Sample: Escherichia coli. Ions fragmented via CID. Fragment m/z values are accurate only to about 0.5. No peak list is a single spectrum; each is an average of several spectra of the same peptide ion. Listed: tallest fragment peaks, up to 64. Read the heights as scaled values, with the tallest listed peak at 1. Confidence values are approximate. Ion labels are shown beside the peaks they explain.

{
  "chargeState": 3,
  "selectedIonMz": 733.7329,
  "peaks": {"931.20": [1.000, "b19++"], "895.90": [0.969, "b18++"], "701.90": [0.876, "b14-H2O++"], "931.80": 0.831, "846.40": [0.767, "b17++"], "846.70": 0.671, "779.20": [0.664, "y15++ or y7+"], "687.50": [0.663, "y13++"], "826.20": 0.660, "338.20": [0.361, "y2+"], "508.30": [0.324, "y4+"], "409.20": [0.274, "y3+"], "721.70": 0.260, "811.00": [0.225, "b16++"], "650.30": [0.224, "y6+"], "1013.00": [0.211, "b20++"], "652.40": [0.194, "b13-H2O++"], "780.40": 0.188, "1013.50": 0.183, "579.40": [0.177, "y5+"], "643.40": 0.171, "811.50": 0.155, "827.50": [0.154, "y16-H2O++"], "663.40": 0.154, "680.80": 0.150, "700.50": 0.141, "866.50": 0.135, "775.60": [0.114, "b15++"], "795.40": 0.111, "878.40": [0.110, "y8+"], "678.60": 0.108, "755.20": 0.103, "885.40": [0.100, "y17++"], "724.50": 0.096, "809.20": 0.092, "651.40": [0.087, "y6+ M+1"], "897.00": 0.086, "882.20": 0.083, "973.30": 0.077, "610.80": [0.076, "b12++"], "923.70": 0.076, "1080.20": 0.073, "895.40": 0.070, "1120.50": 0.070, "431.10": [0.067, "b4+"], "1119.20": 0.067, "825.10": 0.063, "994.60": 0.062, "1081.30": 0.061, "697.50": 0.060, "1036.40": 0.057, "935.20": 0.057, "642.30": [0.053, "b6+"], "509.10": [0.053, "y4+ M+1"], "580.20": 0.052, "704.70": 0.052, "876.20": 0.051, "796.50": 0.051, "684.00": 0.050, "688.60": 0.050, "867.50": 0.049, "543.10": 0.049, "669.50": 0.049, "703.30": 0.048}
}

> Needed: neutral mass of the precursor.
2198.177 Da; that is (m/z − 1.00728) times 3.

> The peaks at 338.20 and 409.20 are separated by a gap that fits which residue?
Spacing 71.00 -> alanine (A), residue mass 71.04.

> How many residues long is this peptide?
The peptide is 21 residues long.

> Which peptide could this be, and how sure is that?
AIVM[Oxidation]PNLAPPVTTVEAAVAYR (very strong, 99%)

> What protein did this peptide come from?
Dihydroorotase (pyrC, P05020), residues 40 to 60.